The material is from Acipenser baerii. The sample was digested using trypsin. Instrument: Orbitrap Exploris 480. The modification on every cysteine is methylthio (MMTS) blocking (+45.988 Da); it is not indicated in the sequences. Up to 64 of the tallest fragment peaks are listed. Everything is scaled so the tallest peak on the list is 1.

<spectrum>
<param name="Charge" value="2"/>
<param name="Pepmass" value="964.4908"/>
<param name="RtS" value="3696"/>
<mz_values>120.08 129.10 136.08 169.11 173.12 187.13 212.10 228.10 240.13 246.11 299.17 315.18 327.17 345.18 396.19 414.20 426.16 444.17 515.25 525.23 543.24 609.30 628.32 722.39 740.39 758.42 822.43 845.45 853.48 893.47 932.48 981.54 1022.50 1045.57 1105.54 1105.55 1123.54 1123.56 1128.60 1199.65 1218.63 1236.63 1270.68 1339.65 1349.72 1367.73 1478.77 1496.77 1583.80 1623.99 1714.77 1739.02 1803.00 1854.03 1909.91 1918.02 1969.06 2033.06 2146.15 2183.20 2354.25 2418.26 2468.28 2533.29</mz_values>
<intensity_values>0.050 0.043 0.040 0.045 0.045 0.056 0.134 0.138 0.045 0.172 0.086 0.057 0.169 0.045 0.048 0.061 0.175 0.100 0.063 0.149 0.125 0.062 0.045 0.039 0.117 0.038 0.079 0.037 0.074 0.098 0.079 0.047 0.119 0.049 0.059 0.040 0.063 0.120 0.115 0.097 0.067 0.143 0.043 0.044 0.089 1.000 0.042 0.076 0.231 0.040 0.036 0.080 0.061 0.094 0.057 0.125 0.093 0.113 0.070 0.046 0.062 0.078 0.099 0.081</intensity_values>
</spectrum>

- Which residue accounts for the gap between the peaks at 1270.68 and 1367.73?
  The gap comes to 97.05. The residue that fits is proline (P), residue mass 97.05.

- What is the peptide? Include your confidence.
  1) SGTVSEPAAFQIGHAETLL: 0.99

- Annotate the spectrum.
  Imm-F (120.08); b3-H2O (228.10); int. PAA (240.13); b3 (246.11); int. QIG (299.17); b4-H2O (327.17); b4 (345.18); b5-H2O (414.20); b6-H2O (543.24); y7-H2O (722.39); y7 (740.39); y8 (853.48); y9 (981.54); y10 (1128.60); y11 (1199.65); y12 (1270.68); y13-H2O (1349.72); y13 (1367.73); y14-H2O (1478.77); y14 (1496.77); y15 (1583.80)

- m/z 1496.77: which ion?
  Peak at m/z 1496.77, assigned y14: the last 14 residues (EPAAFQIGHAETLL), charge 1+.